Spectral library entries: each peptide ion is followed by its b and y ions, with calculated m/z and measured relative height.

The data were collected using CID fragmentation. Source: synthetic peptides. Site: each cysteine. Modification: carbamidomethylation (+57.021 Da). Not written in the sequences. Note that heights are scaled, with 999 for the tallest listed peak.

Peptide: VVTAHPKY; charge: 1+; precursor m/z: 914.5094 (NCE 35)
• [310.176,20] y2+
• [371.229,20] b4+
• [407.229,130] y3+
• [508.288,999] b5+
• [544.288,70] y4+
• [605.341,70] b6+
• [615.325,70] y5+
• [716.373,100] y6+
• [733.436,440] b7+

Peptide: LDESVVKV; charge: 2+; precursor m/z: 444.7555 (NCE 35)
• [229.118,619] b2+
• [246.181,490] y2+
• [330.700,20] y6++
• [345.250,340] y3+
• [358.161,190] b3+
• [386.216,380] b7++
• [388.213,20] y7++
• [531.350,410] y5+
• [544.261,180] b5+
• [643.330,559] b6+
• [660.393,999] y6+
• [771.425,450] b7+
• [775.420,240] y7+

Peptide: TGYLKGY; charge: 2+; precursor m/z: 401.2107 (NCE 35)
• [159.076,360] b2+
• [182.081,60] y1+
• [239.103,70] y2+
• [322.140,599] b3+
• [350.687,30] y6++
• [367.198,180] y3+
• [435.224,70] b4+
• [480.282,849] y4+
• [563.319,30] b5+
• [620.340,60] b6+
• [643.345,999] y5+
• [700.366,260] y6+

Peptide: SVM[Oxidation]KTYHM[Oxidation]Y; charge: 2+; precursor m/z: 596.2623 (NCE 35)
• [187.108,40] b2+
• [231.623,20] b4++
• [329.117,310] y2+
• [334.143,100] b3+
• [429.694,20] y6++
• [432.208,150] b7++
• [462.238,120] b4+
• [466.175,240] y3+
• [503.212,999] y7++
• [505.725,909] b8++
• [552.746,120] y8++
• [563.286,220] b5+
• [629.239,140] y4+
• [726.349,120] b6+
• [730.286,370] y5+
• [858.381,290] y6+
• [863.408,480] b7+
• [1005.417,270] y7+

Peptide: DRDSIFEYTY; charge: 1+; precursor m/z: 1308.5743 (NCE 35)
• [387.162,20] b3+
• [734.347,40] b6+
• [835.387,60] y6+
• [863.389,200] b7+
• [1026.453,40] b8+
• [1127.500,60] b9+
• [1193.547,999] y9+

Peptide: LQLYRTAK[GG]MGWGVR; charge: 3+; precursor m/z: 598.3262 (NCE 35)
• [175.119,10] y1+
• [242.150,170] b2+
• [274.187,10] y2+
• [331.209,60] y3+
• [337.703,20] b5++
• [353.179,20] y6++
• [355.234,60] b3+
• [388.227,20] b6++
• [423.745,20] b7++
• [474.248,70] y7++
• [509.766,10] y8++
• [517.288,160] y4+
• [518.297,110] b4+
• [544.814,240] b8++
• [560.290,190] y9++
• [574.310,360] y5+
• [610.334,70] b9++
• [638.341,40] y10++
• [638.845,140] b10++
• [674.398,50] b5+
• [705.350,210] y6+
• [719.872,450] y11++
• [731.885,90] b11++
• [760.396,50] b12++
• [775.446,110] b6+
• [776.414,999] y12++
• [809.930,100] b13++
• [840.444,110] y13++
• [846.483,70] b7+
• [947.488,30] y7+

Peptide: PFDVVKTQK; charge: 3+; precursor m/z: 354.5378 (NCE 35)
• [147.113,110] y1+
• [188.613,10] y3++
• [245.128,120] b2+
• [252.661,110] y4++
• [275.171,20] y2+
• [302.195,60] y5++
• [343.697,80] b6++
• [360.155,320] b3+
• [376.219,400] y3+
• [394.221,30] b7++
• [409.243,430] y7++
• [458.250,70] b8++
• [459.224,569] b4+
• [482.777,999] y8++
• [504.314,430] y4+
• [558.292,130] b5+
• [603.382,100] y5+
• [686.387,20] b6+
• [702.451,30] y6+

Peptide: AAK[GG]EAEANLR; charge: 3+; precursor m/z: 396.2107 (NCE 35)
• [143.081,110] b2+
• [175.119,90] y1+
• [193.113,10] b3++
• [201.627,160] y3++
• [237.145,200] y4++
• [257.635,40] b4++
• [288.203,160] y2+
• [293.153,270] b5++
• [301.666,90] y5++
• [337.185,130] y6++
• [357.674,579] b6++
• [385.219,100] b3+
• [401.706,10] y7++
• [402.246,450] y3+
• [450.215,60] b8++
• [473.283,999] y4+
• [506.757,40] b9++
• [514.262,310] b4+
• [522.775,410] y8++
• [558.294,50] y9++
• [585.299,240] b5+
• [602.326,200] y5+
• [673.363,20] y6+
• [714.342,130] b6+
• [785.379,20] b7+

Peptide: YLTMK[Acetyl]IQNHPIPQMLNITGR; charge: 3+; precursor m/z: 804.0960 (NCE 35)
• [277.155,40] b2+
• [333.188,20] y3+
• [378.202,50] b3+
• [402.723,20] y7++
• [446.272,30] y4+
• [515.279,380] y9++
• [560.315,70] y5+
• [586.300,20] b9++
• [620.348,50] y11++
• [634.826,30] b10++
• [673.399,100] y6+
• [679.348,60] b5+
• [688.877,90] y12++
• [691.368,230] b11++
• [739.895,40] b12++
• [745.898,160] y13++
• [792.432,140] b6+
• [809.928,10] y14++
• [866.470,380] y15++
• [869.444,50] b14++
• [920.491,30] b7+
• [925.986,20] b15++
• [932.498,30] y8+
• [951.523,360] y16++
• [983.008,30] b16++
• [1017.043,350] y17++
• [1029.551,380] y9+
• [1034.534,20] b8+
• [1039.550,40] b17++
• [1067.567,999] y18++
• [1090.074,10] b18++
• [1118.584,10] b19++
• [1124.109,40] y19++
• [1142.635,20] y10+
• [1171.593,20] b9+
• [1239.688,70] y11+
• [1381.730,110] b11+